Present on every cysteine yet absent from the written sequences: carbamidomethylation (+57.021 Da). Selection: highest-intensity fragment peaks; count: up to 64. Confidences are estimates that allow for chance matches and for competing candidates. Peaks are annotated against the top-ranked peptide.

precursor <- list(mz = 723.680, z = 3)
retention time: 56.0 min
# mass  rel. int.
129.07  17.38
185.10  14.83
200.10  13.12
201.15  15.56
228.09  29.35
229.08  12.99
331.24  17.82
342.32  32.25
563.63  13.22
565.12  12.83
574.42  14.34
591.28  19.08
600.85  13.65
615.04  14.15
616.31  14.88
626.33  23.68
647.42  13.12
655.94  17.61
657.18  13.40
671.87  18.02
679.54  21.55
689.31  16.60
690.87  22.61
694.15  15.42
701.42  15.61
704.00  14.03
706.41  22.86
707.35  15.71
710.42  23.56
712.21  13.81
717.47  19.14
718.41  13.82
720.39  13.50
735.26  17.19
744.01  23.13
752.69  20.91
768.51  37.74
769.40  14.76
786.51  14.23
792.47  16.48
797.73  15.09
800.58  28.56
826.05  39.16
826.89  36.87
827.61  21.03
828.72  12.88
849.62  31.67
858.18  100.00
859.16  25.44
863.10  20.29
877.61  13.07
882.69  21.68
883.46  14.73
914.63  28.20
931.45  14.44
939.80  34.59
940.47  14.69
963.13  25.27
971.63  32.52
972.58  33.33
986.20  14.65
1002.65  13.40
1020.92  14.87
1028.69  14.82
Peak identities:
| m/z | ion |
|---|---|
| 331.24 | y2 +RR |
| 574.42 | y4 +KD |
| 689.31 | y5 +D |
| 679.54 | y11(2+) |
| 744.01 | y12(2+) +E |
| 800.58 | y13(2+) +L |
| 858.18 | y14(2+) +D |
| 914.63 | y15(2+) +I |
| 971.63 | y16(2+) +N |
| 1028.69 | y17(2+) +N |
| 228.09 | b2 +LN |
| 342.32 | b3 +N |
| 200.10 | a2 |
| 615.04 | y10(2+) or b11-H2O(2+) |
Rank 1: LNNIDLEEAFSM[Oxidation]SDKDRR
Probability correct: 0.99
Runners-up: n/a
Calculated monoisotopic mass: 2168.0168 Da
Backbone bonds with an ion: 10 of 17
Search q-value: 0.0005
Protein match: phosphatidylserine decarboxylase (TGME49_269920, S8F4I9)
Taxon: Toxoplasma gondii
Order taken from the database: E8-S13, K15-D16

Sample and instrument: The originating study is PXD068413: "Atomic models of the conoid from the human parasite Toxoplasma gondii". This sample is of Toxoplasma gondii origin. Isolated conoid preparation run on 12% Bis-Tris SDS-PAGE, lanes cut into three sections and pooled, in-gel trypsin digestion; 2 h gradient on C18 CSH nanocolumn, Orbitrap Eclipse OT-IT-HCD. Digestion protease: trypsin. Data were collected on Orbitrap Eclipse. Fragments were measured at unit resolution, so match them within 0.5 m/z.